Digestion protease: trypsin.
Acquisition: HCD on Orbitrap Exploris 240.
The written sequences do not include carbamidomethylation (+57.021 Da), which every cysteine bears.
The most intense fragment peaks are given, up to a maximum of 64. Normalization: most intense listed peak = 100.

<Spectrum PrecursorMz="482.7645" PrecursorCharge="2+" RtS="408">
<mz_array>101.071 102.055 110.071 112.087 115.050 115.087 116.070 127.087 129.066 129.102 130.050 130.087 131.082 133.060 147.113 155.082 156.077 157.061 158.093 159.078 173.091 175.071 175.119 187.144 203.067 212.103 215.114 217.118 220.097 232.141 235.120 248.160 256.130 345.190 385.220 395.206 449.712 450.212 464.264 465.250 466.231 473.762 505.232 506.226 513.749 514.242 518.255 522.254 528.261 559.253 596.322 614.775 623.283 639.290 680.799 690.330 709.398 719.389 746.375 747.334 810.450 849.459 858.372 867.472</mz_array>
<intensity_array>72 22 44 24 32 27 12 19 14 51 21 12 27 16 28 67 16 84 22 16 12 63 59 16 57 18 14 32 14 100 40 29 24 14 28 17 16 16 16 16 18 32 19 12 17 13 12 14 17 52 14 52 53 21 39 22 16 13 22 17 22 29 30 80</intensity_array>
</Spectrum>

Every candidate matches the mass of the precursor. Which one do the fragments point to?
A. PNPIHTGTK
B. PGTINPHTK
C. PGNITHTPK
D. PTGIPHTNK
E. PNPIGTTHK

B, i.e. PGTINPHTK. The b and y ion matches total 4 for A, 9 for B, 4 for C, 5 for D and 4 for E.

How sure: high, 99%
Ion assignments: y1 = 147.113; y2 = 248.160; y3 = 385.220; y5 = 596.322; y6 = 709.398; y7 = 810.450; y8 = 867.472; b2 = 155.082; b3 = 256.130; y1-18 = 129.102; y1-17 = 130.087; y4-18 = 464.264; y8-18 = 849.459; b5-18 = 465.250; b5-17 = 466.231; a2 = 127.087; precursor-18^2 = 473.762; internal NPHT = 450.212; H immonium = 110.071